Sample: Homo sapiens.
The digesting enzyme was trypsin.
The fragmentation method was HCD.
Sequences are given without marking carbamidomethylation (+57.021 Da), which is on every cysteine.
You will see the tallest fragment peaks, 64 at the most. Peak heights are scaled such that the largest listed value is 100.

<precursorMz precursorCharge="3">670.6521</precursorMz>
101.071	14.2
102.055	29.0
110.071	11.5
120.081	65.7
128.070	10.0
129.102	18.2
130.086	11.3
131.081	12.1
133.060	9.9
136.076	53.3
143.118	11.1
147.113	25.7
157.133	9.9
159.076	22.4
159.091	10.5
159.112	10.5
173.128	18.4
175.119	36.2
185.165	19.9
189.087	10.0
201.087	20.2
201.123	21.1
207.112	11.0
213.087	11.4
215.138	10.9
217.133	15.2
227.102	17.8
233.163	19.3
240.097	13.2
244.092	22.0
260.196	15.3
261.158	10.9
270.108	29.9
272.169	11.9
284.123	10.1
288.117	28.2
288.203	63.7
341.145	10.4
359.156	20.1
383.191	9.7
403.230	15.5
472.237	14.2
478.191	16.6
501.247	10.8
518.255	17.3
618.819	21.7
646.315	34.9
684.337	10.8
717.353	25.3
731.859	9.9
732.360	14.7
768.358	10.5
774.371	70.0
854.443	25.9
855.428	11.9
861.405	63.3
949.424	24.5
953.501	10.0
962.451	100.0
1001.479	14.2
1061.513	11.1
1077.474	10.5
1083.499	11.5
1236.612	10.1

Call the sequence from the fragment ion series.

Precursor m/z 670.6521 at 3+ works out to 2008.934 Da neutral mass.

The y series goes from the C-terminus, and its starting value is water plus a proton (19.018):
y1 175.119: +156.101 = R
y2 288.203: +113.084 = L/I
y3 403.230: +115.027 = D
y4 518.255: +115.025 = D
y5 646.315: +128.060 = Q
y6 717.353: +71.038 = A
y7 774.371: +57.018 = G
y8 861.405: +87.034 = S
y9 962.451: +101.046 = T
y10 1061.513: +99.062 = V
MH+ - last y ion: 948.43 = residues not identified by this step

Reading the b ions from the N-terminus, with a proton (1.007) as the start:
b2 159.076: +158.069 = a gap that may be A + S, or G + T (this step gives no order)
b3 288.117: +129.041 = E
b4 359.156: +71.039 = A
b5 472.237: +113.081 = L/I
b? 949.424: +477.187 = residues not identified by this step

Together the steps give [158.069]EAL[477.187]VTSGAQDDLR, with each open stretch written as its mass. Mass does not tell L from I, so L stands for either.

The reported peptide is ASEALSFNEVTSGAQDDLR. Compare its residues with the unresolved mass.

158.069: AS, 158.069 by calculation
477.187: SFNE, 477.186 by calculation
The peptide's calculated mass is 2008.934 Da.

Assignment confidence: 99%
Ions assigned:
962.451: y_9
774.371: y_7
120.081: immonium F
288.203: y_2
861.405: y_8
175.119: y_1
646.315: y_5
270.108: b_3-H2O
102.055: immonium E
288.117: b_3
717.353: y_6
949.424: b_9
159.076: b_2
244.092: int. NE
201.123: int. LS
201.087: int. EA
359.156: b_4
173.128: int. LS-CO
518.255: y_4
478.191: int. SFNE
403.230: y_3
472.237: b_5
101.071: immonium Q
131.081: a_2
1061.513: y_10
341.145: b_4-H2O
189.087: int. TS